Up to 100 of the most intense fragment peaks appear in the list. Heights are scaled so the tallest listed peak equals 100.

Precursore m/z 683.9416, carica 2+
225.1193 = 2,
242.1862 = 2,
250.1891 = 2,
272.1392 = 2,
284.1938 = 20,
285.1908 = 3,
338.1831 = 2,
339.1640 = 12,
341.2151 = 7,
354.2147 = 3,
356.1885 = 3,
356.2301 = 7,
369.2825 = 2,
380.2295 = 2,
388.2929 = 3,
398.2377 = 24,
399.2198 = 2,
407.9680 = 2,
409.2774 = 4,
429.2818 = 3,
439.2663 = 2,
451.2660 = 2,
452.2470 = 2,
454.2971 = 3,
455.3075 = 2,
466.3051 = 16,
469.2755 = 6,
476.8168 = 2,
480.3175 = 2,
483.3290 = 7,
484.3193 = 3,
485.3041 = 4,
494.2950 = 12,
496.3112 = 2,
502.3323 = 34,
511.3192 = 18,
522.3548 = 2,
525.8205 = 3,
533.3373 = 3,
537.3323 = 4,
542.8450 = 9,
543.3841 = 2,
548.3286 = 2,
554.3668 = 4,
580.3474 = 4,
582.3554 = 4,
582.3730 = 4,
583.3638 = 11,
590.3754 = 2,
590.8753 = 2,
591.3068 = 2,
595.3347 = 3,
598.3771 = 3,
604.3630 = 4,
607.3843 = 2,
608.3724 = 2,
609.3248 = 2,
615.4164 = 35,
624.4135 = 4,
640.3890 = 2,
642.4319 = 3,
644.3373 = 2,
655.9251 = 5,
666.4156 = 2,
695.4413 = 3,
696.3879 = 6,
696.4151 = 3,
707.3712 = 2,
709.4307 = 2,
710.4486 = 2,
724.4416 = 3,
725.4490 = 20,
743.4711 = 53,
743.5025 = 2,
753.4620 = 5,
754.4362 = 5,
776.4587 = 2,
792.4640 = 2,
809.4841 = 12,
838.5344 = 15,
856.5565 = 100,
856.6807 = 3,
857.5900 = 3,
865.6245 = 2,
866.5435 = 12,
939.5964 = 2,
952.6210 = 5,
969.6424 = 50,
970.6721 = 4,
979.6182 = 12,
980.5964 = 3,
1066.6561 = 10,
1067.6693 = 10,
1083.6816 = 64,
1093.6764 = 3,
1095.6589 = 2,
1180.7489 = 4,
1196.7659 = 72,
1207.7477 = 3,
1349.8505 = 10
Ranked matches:
1. GILNILQLNLKK (prob. 75%)
2. GILNILQLNIKK (prob. 20%)
The sequence fits with Ile and with Leu.
Annotated peaks under the best match:
mz,ion
242.1862,int LK
284.1938,b3
341.2151,int ILN
356.1885,int QLN
356.2301,int NLK
380.2295,b4-H2O
388.2929,y3
398.2377,b4
454.2971,int ILNI
469.2755,int NILQ
476.8168,y8-NH3++
483.3290,a5
484.3193,y4-H2O
485.3041,y4-NH3
494.2950,b5-NH3
502.3323,y4
511.3192,b5
590.3754,y10-NH3++
590.8753,y10-NH3++ M+1
607.3843,b6-NH3
615.4164,y5
743.4711,y6
856.5565,y7
952.6210,y8-NH3
969.6424,y8
1066.6561,y9-NH3
1083.6816,y9
1196.7659,y10

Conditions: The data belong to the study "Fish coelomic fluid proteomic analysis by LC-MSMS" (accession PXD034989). Protease for the digest: trypsin. Mass spectrometer: timsTOF Pro.